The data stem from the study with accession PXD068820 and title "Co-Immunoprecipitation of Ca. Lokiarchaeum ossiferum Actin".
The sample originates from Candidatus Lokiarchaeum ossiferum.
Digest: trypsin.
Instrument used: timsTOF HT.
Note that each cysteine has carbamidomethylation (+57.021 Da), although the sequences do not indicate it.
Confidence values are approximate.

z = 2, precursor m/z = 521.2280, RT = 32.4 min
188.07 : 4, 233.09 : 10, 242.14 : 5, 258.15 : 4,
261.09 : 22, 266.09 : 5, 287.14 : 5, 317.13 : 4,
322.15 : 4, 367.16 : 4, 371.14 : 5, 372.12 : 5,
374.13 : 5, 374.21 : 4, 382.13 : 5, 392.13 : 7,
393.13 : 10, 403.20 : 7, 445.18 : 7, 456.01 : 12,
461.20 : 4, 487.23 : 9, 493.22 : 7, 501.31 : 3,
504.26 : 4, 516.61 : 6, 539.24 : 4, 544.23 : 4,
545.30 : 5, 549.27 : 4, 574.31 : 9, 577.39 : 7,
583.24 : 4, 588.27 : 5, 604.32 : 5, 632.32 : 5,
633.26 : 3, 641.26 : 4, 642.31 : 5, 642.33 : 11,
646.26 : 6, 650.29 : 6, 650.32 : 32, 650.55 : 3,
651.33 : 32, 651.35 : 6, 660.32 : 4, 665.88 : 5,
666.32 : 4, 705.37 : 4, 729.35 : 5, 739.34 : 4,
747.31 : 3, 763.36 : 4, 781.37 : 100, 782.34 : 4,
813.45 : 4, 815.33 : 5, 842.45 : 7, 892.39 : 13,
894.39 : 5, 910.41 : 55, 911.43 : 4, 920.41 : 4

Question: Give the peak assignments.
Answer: 261.09 = b2; 374.21 = y3; 392.13 = b3; 504.26 = y4-NH3; 632.32 = y5-H2O; 650.32 = y5; 763.36 = y6-H2O; 781.37 = y6; 892.39 = y7-H2O; 910.41 = y7

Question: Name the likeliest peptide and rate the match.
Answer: MEMEFAQR
Probability: 0.98
Alternative assignments: none

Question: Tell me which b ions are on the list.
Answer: b2 and b3.